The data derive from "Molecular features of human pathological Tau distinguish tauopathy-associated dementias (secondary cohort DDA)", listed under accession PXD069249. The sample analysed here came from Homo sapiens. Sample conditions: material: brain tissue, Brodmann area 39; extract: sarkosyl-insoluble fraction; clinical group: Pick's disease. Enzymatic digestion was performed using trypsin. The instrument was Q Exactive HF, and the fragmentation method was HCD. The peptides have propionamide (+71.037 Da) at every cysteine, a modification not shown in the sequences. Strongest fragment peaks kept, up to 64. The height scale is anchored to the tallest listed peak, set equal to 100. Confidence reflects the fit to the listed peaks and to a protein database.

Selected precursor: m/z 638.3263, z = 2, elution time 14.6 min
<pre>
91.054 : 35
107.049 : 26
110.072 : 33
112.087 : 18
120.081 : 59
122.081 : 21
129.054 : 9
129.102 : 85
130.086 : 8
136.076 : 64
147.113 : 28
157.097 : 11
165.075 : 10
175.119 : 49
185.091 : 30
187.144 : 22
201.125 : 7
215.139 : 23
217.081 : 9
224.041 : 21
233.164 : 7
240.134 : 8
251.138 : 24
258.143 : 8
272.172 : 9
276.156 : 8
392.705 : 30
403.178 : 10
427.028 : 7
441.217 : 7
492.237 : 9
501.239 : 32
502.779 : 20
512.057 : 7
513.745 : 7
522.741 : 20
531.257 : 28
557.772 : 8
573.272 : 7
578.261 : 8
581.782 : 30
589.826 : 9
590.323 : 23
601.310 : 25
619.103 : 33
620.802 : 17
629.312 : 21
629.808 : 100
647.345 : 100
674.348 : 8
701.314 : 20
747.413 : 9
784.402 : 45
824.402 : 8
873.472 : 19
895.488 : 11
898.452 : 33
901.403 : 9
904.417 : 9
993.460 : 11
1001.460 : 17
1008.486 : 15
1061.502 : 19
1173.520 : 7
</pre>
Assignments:
ion	m/z
y1+	175.12
y6+	590.32
y7+	647.35
y8+	784.40
y8++	392.71
y9+	898.45
y10+	1061.50
y10++	531.26
y11++	581.78
b2+	215.14
b4+	492.24
y9-NH3++	441.22
y10-NH3++	522.74
y11-NH3++	573.27
a2+	187.14
parent-NH3++	629.81
immonium H	110.07
immonium R-NH3	112.09
immonium Y	136.08
Suggested sequence: LTYNHGGITGSR, probability 99%
Formula: C54H86N18O18
Calculated monoisotopic mass: 1274.6367 Da
Mass error: +1.0 ppm
Intensity explained: 46%
Bonds covered: 7 of 11
Source protein: IgGFc-binding protein (FCGBP, Q9Y6R7)
Taxon: Homo sapiens
Measured neutral mass: 1274.638 Da
Residues whose order the peaks leave open: G7-S11